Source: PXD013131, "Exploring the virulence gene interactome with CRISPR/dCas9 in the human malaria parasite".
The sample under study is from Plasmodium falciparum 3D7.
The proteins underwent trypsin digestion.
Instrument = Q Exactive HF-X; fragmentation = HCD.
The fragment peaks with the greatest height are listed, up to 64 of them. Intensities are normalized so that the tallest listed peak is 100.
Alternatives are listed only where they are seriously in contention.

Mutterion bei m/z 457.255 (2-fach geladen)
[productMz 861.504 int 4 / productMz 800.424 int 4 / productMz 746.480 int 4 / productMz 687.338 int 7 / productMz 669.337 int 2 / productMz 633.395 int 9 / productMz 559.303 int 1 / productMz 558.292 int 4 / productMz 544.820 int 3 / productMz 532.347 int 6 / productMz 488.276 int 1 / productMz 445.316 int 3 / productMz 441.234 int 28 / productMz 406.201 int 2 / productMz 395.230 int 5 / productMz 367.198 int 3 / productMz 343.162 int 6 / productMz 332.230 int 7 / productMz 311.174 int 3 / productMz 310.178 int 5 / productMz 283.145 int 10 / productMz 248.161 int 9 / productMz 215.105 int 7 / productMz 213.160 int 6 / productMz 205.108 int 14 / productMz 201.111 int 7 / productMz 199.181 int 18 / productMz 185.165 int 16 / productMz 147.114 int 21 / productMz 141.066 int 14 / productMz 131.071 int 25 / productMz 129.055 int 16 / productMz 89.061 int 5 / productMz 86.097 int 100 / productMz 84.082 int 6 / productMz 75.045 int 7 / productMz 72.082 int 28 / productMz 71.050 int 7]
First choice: ILEYFTK
Confidence in the match: near certain
Mods: none
Intensity explained: 41%
Backbone bonds with an ion: 6 of 6
Source protein: Replication factor C subunit 3, putative (PF3D7_1463200, Q8IKK4)
Position in protein: 248-254
Precursor neutral mass: 912.495 Da
Order not shown by the fragments: none
Annotated peaks: 84.082 -> imm(K-NH3); 86.097 -> imm(L/I); 147.114 -> y1; 199.181 -> a2; 248.161 -> y2; 395.230 -> y3; 406.201 -> int. LEY; 558.292 -> y4; 687.338 -> y5; 800.424 -> y6